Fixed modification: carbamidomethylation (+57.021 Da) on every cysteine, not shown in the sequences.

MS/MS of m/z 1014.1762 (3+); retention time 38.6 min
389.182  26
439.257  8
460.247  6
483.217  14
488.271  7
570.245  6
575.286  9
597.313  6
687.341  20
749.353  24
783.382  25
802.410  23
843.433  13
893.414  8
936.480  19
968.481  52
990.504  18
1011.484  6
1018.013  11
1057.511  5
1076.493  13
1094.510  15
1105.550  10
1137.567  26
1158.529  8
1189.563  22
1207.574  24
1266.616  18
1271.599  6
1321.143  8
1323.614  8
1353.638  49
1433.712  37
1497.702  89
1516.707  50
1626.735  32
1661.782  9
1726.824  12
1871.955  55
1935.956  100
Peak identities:
- y4, 460.247
- y5 +H, 597.313
- y7 +GE, 783.382
- y9 +LD, 1011.484
- y10 +M[Oxidation], 1158.529
- y11 +I, 1271.599
- y13 +PE, 1497.702
- y14 +E, 1626.735
- y17 +PIV, 1935.956
- y17 2+, 968.481
- y18 2+ +V, 1018.013
- b7, 749.353
- b9 +SG, 893.414
- b11 +LV, 1105.550
- b27 2+, 1433.712
- y17-CH4SO, 1871.955
- y17-CH4SO 2+, 936.480
- y21-H2O 2+, 1137.567
- int PIVE, 439.257
Ranked matches:
* YAAISQDSGLVPIVEPEIM[Oxidation]LDGEHGIDR | fairly high
Modified residues: oxidation on M19 | Theoretical neutral mass: 3039.4859 Da | Cleavages seen: 13 of 27 | Observed mass: 3039.507 Da | Order taken from the database: Y1-D7, S8-G9, P12-V14, P16-E17, L20-D21, G22-E23, G25-D27

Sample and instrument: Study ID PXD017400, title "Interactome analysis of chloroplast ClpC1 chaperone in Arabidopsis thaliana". Derived from Arabidopsis thaliana. Sample details: material: rosette leaf, StrepTactin affinity eluate. The peptides come from proteins digested with trypsin. For these measurements the instrument was Q Exactive.